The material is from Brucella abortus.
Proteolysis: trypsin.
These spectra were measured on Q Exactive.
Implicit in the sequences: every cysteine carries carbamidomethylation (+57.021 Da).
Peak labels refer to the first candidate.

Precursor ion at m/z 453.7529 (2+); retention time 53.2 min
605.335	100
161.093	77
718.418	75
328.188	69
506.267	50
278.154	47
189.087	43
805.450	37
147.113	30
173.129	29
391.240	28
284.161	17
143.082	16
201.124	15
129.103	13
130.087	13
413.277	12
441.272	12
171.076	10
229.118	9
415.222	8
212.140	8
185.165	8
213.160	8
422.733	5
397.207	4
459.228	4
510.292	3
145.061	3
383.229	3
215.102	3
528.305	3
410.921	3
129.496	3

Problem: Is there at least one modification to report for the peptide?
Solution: No reportable modification.

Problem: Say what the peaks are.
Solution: y5 (605.335) | a2 (161.093) | y6 (718.418) | internal IVD (328.188) | y4 (506.267) | y2 (278.154) | b2 (189.087) | y7 (805.450) | y1 (147.113) | internal SI-28 (173.129) | y3 (391.240) | b3-18 (284.161) | internal SI (201.124) | y1-18 (129.103) | y1-17 (130.087) | internal IVDL (441.272) | b2-18 (171.076) | internal DL (229.118) | internal SIVD (415.222) | internal IV-28 (185.165) | internal IV (213.160) | internal VDLM (459.228) | b4-18 (383.229) | internal VD (215.102)

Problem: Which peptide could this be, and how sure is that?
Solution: TSIVDLMK, probability 0.99

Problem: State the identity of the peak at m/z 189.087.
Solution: m/z 189.087 represents b2, namely the first 2 residues (TS), charge 1+.